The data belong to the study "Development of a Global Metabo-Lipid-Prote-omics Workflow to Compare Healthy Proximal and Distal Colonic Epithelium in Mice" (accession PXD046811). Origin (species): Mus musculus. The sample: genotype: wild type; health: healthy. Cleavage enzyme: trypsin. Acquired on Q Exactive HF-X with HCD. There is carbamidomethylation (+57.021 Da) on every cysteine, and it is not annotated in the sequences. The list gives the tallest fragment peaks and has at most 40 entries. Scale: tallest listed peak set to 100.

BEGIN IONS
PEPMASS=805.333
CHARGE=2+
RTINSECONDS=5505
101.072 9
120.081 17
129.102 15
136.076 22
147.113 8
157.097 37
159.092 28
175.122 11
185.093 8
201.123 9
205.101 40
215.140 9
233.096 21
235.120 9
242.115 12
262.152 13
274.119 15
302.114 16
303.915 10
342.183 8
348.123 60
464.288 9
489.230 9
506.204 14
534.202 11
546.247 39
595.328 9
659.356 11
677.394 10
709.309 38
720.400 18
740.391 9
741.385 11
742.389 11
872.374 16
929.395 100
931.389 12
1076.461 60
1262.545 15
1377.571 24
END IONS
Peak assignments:
* 175.122 = y1
* 489.230 = y4
* 546.247 = y5
* 709.309 = y6
* 872.374 = y7
* 929.395 = y8
* 1076.461 = y9
* 1262.545 = y10
* 1377.571 = y11
* 233.096 = b2
* 348.123 = b3
* 534.202 = b4
* 205.101 = a2
* 506.204 = a4
* 274.119 = DW-CO internal
* 302.114 = DW internal
* 120.081 = imm(F)
* 136.076 = imm(Y)
* 159.092 = imm(W)
Leading candidate: TMDWFGYYGGPCR
How sure: 99%
Modifications: only the fixed ones
Chemical formula: C73H96N18O20S2
Backbone bonds with an ion: 9 of 12
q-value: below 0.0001
Protein: 4-hydroxy-2-oxoglutarate aldolase, mitochondrial (Hoga1, Q9DCU9)
Location: 285-297
Protein's organism: Mus musculus
Measured neutral mass: 1608.651 Da